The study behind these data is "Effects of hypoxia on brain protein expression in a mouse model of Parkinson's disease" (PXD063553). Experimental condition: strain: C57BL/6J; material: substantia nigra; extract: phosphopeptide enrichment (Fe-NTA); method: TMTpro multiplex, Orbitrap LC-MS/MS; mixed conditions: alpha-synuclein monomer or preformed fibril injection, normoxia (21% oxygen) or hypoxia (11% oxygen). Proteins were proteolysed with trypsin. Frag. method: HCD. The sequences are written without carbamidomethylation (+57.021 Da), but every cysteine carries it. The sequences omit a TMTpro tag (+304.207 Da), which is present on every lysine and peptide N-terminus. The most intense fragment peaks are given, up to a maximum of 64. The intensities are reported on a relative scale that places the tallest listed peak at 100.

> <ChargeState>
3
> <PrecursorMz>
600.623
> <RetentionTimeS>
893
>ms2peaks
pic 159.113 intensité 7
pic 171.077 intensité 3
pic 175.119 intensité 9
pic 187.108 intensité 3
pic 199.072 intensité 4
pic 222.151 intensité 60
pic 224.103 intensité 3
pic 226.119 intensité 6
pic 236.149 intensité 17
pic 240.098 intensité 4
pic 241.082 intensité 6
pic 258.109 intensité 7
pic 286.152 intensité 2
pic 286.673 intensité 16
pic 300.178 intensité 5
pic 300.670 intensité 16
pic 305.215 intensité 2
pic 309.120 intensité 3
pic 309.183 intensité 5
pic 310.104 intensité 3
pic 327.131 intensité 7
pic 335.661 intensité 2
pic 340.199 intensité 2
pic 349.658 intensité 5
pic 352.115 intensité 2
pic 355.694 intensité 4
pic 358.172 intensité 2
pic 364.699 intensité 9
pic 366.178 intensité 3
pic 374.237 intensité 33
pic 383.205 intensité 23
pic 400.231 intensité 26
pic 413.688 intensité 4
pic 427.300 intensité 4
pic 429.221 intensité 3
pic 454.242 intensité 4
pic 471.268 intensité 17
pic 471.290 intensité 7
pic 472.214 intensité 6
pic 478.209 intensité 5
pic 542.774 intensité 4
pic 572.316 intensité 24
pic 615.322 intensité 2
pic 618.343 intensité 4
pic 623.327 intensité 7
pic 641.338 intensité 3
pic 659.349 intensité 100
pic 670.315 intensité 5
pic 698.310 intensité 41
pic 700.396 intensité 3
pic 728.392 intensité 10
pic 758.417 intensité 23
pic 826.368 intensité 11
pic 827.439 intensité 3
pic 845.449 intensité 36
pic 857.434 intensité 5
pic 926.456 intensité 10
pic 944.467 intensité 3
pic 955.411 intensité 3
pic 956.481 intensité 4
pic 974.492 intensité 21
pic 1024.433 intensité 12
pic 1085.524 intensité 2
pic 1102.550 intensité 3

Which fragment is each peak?
175.119 (y1); 400.231 (y3); 471.268 (y4); 572.316 (y5); 659.349 (y6); 758.417 (y7); 845.449 (y8); 974.492 (y9); 1102.550 (y10); 472.214 (b1); 698.310 (b3); 826.368 (b4); 955.411 (b5); 286.152 (y2-NH3); 383.205 (y3-NH3); 454.242 (y4-NH3); 641.338 (y6-H2O); 827.439 (y8-H2O); 956.481 (y9-H2O); 1085.524 (y10-NH3); 542.774 (y10-H2O++); 471.290 (b2-H3PO4); 728.392 (b4-H3PO4); 857.434 (b5-H3PO4); 944.467 (b6-H3PO4); 1024.433 (b6-H2O); 670.315 (a3); 159.113 (int. SV-CO); 187.108 (int. SV); 226.119 (int. PQ); 240.098 (int. EQ-H2O); 258.109 (int. EQ); 305.215 (cleaved tag)

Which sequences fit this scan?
{"S[Phospho]PEQESVSTAPQR": "secure"}

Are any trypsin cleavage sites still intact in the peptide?
Zero missed sites.

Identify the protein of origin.
Spartin (Spart, Q8R1X6), residues 126 to 138.

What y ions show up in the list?
y1, y3, y4, y5, y6, y7, y8, y9 and y10.